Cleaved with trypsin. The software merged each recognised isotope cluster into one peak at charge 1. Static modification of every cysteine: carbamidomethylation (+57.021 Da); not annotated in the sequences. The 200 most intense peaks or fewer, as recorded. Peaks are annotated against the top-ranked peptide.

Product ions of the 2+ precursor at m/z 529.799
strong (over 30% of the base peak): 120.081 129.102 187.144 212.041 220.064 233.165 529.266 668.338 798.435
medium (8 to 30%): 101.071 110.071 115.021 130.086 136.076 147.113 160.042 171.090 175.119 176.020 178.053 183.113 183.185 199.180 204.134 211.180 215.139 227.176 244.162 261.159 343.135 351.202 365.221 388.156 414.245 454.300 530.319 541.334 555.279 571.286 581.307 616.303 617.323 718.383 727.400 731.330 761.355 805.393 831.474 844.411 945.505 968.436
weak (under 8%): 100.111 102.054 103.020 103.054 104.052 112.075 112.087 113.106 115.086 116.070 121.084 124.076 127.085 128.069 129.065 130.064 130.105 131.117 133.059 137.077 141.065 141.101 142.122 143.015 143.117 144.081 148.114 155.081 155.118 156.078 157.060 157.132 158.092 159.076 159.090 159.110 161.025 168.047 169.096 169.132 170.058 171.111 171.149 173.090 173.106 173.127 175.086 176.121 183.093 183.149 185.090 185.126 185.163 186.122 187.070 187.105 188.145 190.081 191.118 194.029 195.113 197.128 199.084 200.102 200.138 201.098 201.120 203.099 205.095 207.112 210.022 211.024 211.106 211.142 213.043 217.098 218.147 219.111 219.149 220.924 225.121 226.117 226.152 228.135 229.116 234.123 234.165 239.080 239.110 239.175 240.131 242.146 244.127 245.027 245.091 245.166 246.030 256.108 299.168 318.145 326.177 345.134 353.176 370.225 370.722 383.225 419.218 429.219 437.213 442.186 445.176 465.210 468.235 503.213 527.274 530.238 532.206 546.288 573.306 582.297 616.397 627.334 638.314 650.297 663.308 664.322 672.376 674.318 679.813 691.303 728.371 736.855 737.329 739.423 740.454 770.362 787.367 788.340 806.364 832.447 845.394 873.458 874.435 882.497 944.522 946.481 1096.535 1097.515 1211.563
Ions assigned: 147.113 y1, 244.162 y2, 454.300 y4, 541.334 y5, 727.400 y7, 798.435 y8, 945.505 y9, 261.159 b2, 129.102 y1-H2O, 130.086 y1-NH3, 233.165 a2, 102.054 imm. E, 120.081 imm. F, 121.084 imm. F 13C, 130.105 y1-H2O 13C, 148.114 y1 13C, 234.165 a2 13C, 245.166 y2 13C
Matches:
- LFAGESPLPK (99%)
Elemental formula: C50H79N11O14
Theoretical neutral mass: 1057.5808 Da
Precursor neutral mass: 1057.583 Da
Order not fixed by the main ion series: G4-E5, P7-L8